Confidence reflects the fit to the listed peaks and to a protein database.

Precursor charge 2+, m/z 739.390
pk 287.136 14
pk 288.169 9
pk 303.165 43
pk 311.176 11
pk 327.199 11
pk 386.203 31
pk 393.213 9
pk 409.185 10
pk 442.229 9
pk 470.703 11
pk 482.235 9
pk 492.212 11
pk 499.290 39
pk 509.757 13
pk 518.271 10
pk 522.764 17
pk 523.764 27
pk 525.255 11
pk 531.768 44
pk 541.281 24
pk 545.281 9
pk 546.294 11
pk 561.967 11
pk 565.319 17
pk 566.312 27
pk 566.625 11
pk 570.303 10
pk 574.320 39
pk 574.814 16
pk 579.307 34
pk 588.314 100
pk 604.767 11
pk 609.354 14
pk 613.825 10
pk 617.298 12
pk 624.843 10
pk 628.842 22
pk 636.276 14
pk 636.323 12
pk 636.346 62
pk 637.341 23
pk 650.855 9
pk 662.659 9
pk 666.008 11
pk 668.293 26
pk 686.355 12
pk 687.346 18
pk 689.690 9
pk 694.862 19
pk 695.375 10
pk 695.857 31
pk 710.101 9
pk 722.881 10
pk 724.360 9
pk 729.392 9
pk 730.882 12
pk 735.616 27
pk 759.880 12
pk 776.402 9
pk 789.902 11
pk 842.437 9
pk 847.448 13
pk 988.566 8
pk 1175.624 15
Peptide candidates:
1. TGQVLHPNGGTIVNA [99%]
Mods: none | Chemical formula: C63H104N20O21 | Theoretical neutral mass: 1476.7685 Da | Bonds covered: 9 of 14 | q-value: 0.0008 | Observed mass: 1476.765 Da | Termini: one end was not made by the enzyme
Labelled peaks: 303.165 (y3 +VNA) | 574.320 (y6 +GTI) | 842.437 (y9 +PNG) | 287.136 (b3 +TGQ) | 386.203 (b4 +V) | 499.290 (b5 +L) | 636.346 (b6 +H) | 847.448 (b8 +PN) | 531.768 (b11++ +GGT) | 1175.624 (b12 +I) | 588.314 (b12++) | 694.862 (b14++ +VN) | 522.764 (b11-H2O++) | 579.307 (b12-H2O++) | 628.842 (b13-H2O++) | 686.355 (b14-NH3++) | 730.882 (parent-NH3++)

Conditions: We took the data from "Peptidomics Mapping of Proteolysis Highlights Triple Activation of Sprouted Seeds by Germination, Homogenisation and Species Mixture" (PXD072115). Instrument | timsTOF Pro.